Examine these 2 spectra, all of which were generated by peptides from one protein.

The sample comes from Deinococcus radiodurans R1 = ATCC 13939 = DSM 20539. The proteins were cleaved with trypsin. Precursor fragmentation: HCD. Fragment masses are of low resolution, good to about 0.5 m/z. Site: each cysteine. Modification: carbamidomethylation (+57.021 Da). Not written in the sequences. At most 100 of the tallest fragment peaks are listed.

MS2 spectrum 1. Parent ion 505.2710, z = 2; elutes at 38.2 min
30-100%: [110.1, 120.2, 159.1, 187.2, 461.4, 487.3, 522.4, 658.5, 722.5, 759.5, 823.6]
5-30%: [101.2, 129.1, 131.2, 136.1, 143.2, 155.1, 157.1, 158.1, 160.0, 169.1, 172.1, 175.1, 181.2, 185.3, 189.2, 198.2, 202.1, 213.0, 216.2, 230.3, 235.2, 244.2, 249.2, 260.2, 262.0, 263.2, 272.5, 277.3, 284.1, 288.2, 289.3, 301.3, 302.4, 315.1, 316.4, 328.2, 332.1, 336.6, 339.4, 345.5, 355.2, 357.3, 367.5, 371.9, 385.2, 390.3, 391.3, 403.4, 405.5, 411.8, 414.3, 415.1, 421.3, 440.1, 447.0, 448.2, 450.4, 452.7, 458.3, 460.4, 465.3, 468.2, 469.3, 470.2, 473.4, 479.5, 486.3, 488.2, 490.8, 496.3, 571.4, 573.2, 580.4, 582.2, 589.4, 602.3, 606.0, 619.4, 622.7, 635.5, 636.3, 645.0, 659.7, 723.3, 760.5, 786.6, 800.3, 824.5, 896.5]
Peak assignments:
175.1  y1
421.3  y3
522.4  y4
635.5  y5
722.5  y6
823.6  y7
187.2  b2
288.2  b3
589.4  b6
169.1  b2-H2O
357.3  b4-H2O
571.4  b6-H2O
159.1  a2
260.2  a3
496.3  precursor-H2O++
723.3  y6 isotope
824.5  y7 isotope
Rank 1: SVTSLTVM[+15.9949]R
Probability: 0.99

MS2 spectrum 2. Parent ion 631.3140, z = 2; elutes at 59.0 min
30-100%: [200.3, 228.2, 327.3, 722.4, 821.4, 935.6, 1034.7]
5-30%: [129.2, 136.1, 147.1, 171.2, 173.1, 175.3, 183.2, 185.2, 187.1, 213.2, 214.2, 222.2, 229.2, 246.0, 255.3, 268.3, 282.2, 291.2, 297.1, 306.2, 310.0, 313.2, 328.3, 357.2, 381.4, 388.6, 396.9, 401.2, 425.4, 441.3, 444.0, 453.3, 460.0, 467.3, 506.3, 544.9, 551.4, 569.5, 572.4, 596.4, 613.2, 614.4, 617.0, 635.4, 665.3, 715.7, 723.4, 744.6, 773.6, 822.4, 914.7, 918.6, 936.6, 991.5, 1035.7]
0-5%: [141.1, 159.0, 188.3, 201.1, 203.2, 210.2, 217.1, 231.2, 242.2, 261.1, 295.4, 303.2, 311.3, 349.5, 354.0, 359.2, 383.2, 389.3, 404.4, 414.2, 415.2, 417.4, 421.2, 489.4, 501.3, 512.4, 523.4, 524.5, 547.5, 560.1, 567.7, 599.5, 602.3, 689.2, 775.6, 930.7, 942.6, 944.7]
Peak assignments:
175.3  y1
306.2  y2
506.3  y4
635.4  y5
722.4  y6
821.4  y7
935.6  y8
1034.7  y9
228.2  b2
327.3  b3
441.3  b4
918.6  y8-NH3
210.2  b2-H2O
523.4  b5-NH3
200.3  a2
723.4  y6 isotope
822.4  y7 isotope
936.6  y8 isotope
1035.7  y9 isotope
Rank 1: NLVNVSEAEMR
Probability: 0.99

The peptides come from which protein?
Peptide ABC transporter, ATP-binding protein (DR_1568, Q9RU27).

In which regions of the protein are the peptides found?
SVTSLTVMR (77-85), NLVNVSEAEMR (110-120).

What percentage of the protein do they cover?
20 of 386 amino acid residues (5%).